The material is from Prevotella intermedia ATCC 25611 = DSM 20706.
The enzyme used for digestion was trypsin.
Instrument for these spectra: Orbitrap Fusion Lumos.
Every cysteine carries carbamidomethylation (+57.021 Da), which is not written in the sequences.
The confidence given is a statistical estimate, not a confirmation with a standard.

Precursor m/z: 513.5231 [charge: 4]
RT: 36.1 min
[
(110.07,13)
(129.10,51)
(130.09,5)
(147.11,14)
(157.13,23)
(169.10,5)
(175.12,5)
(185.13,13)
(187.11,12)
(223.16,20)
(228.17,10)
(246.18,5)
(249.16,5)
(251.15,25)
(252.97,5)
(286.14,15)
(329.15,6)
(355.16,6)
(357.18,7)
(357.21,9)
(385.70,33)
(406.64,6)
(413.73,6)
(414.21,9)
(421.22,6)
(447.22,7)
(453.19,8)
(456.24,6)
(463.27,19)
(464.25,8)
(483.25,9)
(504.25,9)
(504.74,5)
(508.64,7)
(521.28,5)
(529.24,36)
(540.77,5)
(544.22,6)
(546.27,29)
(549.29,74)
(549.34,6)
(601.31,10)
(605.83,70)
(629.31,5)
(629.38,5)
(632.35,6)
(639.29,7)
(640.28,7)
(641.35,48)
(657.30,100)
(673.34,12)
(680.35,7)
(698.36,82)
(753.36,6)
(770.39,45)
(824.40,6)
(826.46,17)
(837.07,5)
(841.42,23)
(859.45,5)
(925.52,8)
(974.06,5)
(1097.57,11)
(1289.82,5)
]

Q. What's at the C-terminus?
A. Lysine, symbol K.

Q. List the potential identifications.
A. HIYDQLALGDVKPHW[+31.9898]VK (confidence 0.90)

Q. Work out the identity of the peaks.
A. immonium H at 110.07; y1-H2O at 129.10; y1-NH3 at 130.09; y1 at 147.11; int(LA-CO) at 157.13; int(LA) at 185.13; a2 at 223.16; y2-H2O at 228.17; y2 at 246.18; b2 at 251.15; int(LGD) at 286.14; b5^2 at 329.15; int(DQL) at 357.18; y6^2 at 413.73; b3 at 414.21; b7^2 at 421.22; y3-NH3 at 447.22; int(PHW[+31.9898]) at 453.19; y7^2 at 463.27; y3 at 464.25; b4 at 529.24; y9^2 at 549.29; y4 at 601.31; y10^2 at 605.83; a5 at 629.31; y11-H2O^2 at 632.35; b5-H2O at 639.29; b5-NH3 at 640.28; y11^2 at 641.35; b5 at 657.30; y5 at 698.36; b6-NH3 at 753.36; b6 at 770.39; y6 at 826.46; b7 at 841.42; y7 at 925.52; y9 at 1097.57

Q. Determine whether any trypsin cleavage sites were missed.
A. It has none.

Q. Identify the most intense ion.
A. m/z 657.30 corresponds to b5, i.e. the first 5 residues (HIYDQ), charge 1+.